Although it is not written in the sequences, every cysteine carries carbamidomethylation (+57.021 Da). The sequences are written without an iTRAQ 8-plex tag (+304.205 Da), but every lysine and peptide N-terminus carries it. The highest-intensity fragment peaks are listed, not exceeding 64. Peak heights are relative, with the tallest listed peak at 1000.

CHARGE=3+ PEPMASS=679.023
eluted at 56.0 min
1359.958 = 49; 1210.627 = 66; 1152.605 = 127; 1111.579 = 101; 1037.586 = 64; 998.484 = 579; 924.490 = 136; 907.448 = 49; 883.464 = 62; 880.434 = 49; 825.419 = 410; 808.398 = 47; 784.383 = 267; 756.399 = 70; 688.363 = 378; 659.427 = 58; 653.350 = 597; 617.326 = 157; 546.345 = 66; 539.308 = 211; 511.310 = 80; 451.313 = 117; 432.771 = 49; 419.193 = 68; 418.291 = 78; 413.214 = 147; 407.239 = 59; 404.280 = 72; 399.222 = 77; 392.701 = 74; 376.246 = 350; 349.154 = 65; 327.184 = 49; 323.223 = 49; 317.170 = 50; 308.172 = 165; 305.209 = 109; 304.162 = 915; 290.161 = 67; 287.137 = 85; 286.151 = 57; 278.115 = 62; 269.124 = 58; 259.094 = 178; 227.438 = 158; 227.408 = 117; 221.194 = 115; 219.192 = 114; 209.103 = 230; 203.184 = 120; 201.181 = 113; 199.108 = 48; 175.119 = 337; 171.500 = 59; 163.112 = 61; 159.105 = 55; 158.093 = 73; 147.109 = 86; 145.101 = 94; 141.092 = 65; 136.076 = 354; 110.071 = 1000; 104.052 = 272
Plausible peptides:
  AYNMVDIVHAVVDER (0.99)
Elemental formula: C82[13C]7H143N24[15N]O27S | Explained intensity: 75% | Backbone bonds with an ion: 13 of 14 | Neutral mass: 2034.047 Da | Order taken from the database: none
Assigned peaks:
175.119  y1
304.162  y2
419.193  y3
617.326  y5
688.363  y6
825.419  y7
413.214  y7++
924.490  y8
1037.586  y9
1152.605  y10
376.246  b1
539.308  b2
653.350  b3
784.383  b4
883.464  b5
998.484  b6
1111.579  b7
1210.627  b8
158.093  y1-NH3
286.151  y2-H2O
287.137  y2-NH3
808.398  y7-NH3
907.448  y8-NH3
511.310  a2
756.399  a4
209.103  HA internal
278.115  YN internal
308.172  VHA internal
407.239  VHAV internal
104.052  imm(M)
110.071  imm(H)
136.076  imm(Y)

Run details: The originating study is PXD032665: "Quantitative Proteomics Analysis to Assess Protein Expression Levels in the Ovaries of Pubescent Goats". Sample: Capra hircus. Sample details: strain: Anhui white goat; material: ovary; itraq mix: prepubertal and pubertal ovaries. The protein sample was treated with trypsin for digestion. Which instrument? Q Exactive HF.